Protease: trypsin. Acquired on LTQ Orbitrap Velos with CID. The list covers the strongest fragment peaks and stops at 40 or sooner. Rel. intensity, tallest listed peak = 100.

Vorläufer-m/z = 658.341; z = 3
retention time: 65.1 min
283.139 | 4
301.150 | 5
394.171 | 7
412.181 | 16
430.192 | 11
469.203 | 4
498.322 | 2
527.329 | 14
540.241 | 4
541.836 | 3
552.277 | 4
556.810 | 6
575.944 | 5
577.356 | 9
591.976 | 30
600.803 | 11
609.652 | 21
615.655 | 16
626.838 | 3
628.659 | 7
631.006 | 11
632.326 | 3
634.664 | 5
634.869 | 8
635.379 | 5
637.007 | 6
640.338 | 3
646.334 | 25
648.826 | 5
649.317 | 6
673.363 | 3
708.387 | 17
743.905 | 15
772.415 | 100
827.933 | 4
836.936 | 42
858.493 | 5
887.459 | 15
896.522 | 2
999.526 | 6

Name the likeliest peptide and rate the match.
AGATEGAM(ox)DASNLLKPALAR
Assignment confidence: 99%
Other possibilities: none

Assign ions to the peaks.
b4-H2O+ 283.14
b4+ 301.15
b5-H2O+ 412.18
b5+ 430.19
b6-H2O+ 469.20
y9++ 498.32
y5+ 527.33
b7-H2O+ 540.24
y10++ 541.84
y11++ 577.36
y17+++ 591.98
y18+++ 615.66
y19+++ 634.66
y12++ 634.87
precursor-CH4SO+++ 637.01
y13++ 708.39
y14++ 743.91
y15++ 772.42
y16-H2O++ 827.93
y16++ 836.94
y17++ 887.46